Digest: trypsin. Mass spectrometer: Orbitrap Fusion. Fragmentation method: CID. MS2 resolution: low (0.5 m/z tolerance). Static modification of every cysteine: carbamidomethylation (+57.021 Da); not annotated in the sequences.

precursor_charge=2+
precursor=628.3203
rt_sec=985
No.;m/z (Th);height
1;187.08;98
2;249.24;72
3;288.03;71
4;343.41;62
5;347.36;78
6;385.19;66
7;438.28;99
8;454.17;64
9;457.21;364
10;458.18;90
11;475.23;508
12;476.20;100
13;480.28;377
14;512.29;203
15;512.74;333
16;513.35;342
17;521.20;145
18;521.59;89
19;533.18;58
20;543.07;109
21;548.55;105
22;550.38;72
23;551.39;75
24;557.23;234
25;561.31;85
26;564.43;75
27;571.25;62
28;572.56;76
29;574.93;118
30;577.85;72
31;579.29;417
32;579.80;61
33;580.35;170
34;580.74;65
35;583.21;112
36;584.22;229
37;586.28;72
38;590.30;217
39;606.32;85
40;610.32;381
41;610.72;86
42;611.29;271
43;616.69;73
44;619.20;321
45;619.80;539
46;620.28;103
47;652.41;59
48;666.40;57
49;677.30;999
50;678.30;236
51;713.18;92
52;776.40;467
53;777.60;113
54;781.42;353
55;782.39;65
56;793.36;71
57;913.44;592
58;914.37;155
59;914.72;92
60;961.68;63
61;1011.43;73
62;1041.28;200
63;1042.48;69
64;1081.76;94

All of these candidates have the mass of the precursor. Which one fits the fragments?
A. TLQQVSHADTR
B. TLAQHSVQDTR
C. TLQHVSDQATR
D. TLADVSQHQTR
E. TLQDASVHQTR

Candidate C. Count of matched b and y ions: 7 for A, 5 for B, 16 for C, 4 for D and 9 for E.

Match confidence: very high, 99%
Fragment assignments:
| m/z | ion |
|---|---|
| 347.36 | y3 |
| 475.23 | y4 |
| 590.30 | y5 |
| 677.30 | y6 |
| 776.40 | y7 |
| 913.44 | y8 |
| 521.20 | y9^2 |
| 577.85 | y10^2 |
| 480.28 | b4 |
| 579.29 | b5 |
| 666.40 | b6 |
| 781.42 | b7 |
| 512.29 | y9-H2O^2 |
| 561.31 | b5-H2O |
| 187.08 | a2 |
| 551.39 | a5 |
| 457.21 | y8^2 or y4-H2O |
| 619.80 | precursor-H2O^2 |
| 476.20 | y4 13C |
| 678.30 | y6 13C |
| 777.60 | y7 13C |
| 782.39 | b7 13C |
| 914.37 | y8 13C |